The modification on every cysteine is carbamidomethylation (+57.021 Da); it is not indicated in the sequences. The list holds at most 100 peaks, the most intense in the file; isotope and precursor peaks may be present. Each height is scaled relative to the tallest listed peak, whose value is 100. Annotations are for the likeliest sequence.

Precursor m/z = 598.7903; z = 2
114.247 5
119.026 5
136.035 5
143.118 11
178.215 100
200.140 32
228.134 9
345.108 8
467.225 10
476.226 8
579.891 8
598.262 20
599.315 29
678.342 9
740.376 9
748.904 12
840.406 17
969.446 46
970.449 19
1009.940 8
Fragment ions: y(3) 467.225, y(5) 840.406, y(6) 969.446, b(2) 228.134, y(6)-18^2 476.226, a(2) 200.140, y(6) isotope 970.449
Proposed sequence: NIEK[GG]MYER (90%)
Chemical formula: C50H81N15O17S
Precursor error: +0.4 ppm
Matched intensity: 38%
Backbone bonds with an ion: 3 of 7
Source protein: DNA-dependent protein kinase catalytic subunit (PRKDC, P78527)
Protein's organism: Homo sapiens

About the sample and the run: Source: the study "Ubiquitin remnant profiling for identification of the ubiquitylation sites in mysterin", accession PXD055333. Sample source (organism): Homo sapiens. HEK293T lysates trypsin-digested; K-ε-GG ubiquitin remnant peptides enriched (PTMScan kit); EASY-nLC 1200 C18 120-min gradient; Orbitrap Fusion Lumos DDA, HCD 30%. Recorded for this sample: strain: HEK293T; material: cells; genotype: mysterin RING finger mutant (H4014N) overexpression; extract: K-ε-GG ubiquitin remnant peptide enrichment. Protein digestion was performed with trypsin. Instrument and fragmentation method: Orbitrap Fusion Lumos, HCD.